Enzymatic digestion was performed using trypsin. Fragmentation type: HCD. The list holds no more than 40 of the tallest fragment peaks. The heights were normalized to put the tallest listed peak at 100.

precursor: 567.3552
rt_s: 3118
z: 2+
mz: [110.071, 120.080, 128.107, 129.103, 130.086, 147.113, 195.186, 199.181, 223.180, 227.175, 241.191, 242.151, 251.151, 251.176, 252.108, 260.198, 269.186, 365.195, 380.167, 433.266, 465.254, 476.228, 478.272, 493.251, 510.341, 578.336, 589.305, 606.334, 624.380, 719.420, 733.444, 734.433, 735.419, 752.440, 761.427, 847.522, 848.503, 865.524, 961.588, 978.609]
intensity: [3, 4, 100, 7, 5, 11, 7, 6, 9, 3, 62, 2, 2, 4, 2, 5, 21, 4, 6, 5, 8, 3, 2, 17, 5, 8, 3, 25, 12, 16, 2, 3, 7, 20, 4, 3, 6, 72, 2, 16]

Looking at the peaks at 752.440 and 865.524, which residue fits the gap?
The two peaks differ by 113.084; this matches leucine or isoleucine (L/I), residue mass 113.084.

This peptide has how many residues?
Peptide length = 9 residues.

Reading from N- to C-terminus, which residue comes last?
That is lysine (K).

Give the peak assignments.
[(147.113, "y1"), (260.198, "y2"), (510.341, "y4"), (752.440, "y6"), (865.524, "y7"), (433.266, "y7++"), (978.609, "y8"), (269.186, "b2"), (761.427, "b6"), (129.103, "y1-H2O"), (130.086, "y1-NH3"), (735.419, "y6-NH3"), (848.503, "y7-NH3"), (961.588, "y8-NH3"), (251.176, "b2-H2O"), (128.107, "a1"), (241.191, "a2"), (199.181, "int(IL-CO)"), (227.175, "int(IL)"), (242.151, "int(LQ)"), (251.151, "int(HI)"), (252.108, "int(NH)"), (365.195, "int(NHI)"), (380.167, "int(QNH)"), (493.251, "int(LQNH)"), (110.071, "imm. H")]

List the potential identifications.
#1 (ac)-LILQNHILK: 99%

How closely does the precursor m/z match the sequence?
The m/z calculates to 567.3557, so the error is -0.9 ppm.

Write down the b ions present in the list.
b2 and b6.